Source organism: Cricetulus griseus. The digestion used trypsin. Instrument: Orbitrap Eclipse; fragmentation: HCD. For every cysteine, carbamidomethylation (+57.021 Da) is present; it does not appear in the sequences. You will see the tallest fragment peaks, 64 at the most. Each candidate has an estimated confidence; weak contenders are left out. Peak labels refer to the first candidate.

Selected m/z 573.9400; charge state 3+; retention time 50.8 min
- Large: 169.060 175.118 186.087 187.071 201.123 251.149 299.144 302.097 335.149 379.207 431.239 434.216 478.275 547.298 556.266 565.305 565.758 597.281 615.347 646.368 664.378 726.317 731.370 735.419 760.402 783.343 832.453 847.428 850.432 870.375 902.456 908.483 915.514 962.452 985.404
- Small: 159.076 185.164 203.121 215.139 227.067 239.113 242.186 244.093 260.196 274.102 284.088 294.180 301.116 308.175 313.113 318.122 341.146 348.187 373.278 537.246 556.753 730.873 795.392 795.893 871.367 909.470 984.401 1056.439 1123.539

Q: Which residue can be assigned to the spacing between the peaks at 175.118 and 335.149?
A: Observed difference: 160.031. Matching residue: cysteine (C) with carbamidomethylation. Residue mass: 160.031.

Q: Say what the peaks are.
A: y(4) = 597.281 | y(6) = 783.343 | y(3) = 434.216 | b(5) = 565.305 | y(2) = 335.149 | y(7) = 870.375 | y(1) = 175.118 | y(8) = 985.404 | int(AD) = 187.071 | y(5) = 726.317 | b(3) = 379.207 | b(2) = 251.149 | b(6)-H2O = 646.368 | b(6) = 664.378 | b(5)-H2O = 547.298 | b(4) = 478.275 | b(8) = 850.432 | b(7) = 735.419 | y(4)++ = 299.144 | int(AD-CO) = 159.076 | int(ADS) = 274.102 | y(2)-NH3 = 318.122 | b(11) = 1123.539 | y(9) = 1056.439

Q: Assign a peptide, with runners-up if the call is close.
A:
#1 LHQVSVADSGEYVCR | very high, 99%